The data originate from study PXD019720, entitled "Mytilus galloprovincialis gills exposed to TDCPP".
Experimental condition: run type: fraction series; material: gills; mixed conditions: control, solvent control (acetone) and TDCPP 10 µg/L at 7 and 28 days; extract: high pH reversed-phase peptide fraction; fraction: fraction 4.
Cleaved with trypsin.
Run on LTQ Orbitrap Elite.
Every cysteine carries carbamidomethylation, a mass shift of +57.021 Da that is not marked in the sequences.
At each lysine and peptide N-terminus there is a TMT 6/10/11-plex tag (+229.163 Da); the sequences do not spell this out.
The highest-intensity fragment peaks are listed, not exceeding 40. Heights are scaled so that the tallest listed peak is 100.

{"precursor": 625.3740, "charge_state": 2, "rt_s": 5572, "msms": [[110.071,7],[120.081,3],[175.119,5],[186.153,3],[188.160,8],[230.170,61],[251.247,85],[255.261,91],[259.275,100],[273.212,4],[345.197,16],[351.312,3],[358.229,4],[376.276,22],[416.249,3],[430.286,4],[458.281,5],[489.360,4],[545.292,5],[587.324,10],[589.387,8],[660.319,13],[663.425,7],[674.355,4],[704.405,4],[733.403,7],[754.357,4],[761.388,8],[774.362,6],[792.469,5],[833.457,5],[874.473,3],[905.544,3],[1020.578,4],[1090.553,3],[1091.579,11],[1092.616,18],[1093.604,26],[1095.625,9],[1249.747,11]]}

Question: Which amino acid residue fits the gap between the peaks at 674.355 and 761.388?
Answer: Observed difference: 87.033. Matching residue: serine (S). Residue mass: 87.032.

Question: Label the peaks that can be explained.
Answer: 376.28 y1 +K; 489.36 y2 +I; 663.43 y4 +SS; 792.47 y5 +E; 905.54 y6 +I; 345.20 b1 +D; 458.28 b2 +I; 587.32 b3 +E; 674.36 b4 +S; 761.39 b5 +S; 874.47 b6 +I; 430.29 a2; 1249.75 precursor; 230.17 whole tag

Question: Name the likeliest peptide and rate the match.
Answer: DIESSIK
How sure: almost certain

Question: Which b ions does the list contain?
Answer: b1, b2, b3, b4, b5 and b6.